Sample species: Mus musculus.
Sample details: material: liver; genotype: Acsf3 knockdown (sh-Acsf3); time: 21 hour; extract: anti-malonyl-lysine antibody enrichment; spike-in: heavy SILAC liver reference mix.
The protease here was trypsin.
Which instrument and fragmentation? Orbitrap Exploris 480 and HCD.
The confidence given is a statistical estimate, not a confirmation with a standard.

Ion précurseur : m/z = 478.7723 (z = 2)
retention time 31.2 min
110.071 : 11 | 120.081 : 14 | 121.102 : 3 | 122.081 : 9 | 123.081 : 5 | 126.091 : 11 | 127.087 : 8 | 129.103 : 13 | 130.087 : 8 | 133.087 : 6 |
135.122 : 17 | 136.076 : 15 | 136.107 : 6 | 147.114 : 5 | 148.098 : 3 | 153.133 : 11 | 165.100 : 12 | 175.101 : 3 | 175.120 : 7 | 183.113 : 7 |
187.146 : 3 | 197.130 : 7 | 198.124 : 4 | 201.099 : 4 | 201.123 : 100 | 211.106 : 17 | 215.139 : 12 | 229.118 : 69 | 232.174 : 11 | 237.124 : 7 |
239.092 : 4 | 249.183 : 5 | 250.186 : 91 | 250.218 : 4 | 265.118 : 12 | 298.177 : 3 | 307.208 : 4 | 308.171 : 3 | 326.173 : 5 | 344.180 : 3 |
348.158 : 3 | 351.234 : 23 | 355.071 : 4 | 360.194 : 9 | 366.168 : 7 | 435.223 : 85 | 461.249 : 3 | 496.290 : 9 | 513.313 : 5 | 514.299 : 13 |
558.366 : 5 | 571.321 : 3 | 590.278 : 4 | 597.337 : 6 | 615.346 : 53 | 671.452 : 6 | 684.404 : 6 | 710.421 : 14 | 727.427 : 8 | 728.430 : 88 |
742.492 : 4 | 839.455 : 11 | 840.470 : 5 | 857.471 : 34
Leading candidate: VEITYTPK[Label:13C(6)] (0.99)
Monoisotopic mass: 955.5322 Da; Cleavages seen: 7 of 7; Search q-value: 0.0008; Organism: Mus musculus; Residues whose order the peaks leave open: none
Ion assignments:
- 135.122: y1-H2O
- 136.076: Imm-Y
- 136.107: y1-NH3
- 153.133: y1
- 187.146: internal-IT-CO
- 197.130: internal-IT-H2O
- 201.123: a2
- 211.106: b2-H2O
- 215.139: internal-IT
- 229.118: b2
- 232.174: y2-H2O
- 237.124: internal-TY-CO
- 250.186: y2
- 265.118: internal-TY
- 326.173: internal-EIT-H2O
- 344.180: internal-EIT
- 348.158: internal-TYT-H2O
- 351.234: y3
- 366.168: internal-TYT
- 496.290: y4-H2O
- 514.299: y4
- 597.337: y5-H2O
- 615.346: y5
- 710.421: y6-H2O
- 728.430: y6
- 839.455: y7-H2O
- 857.471: y7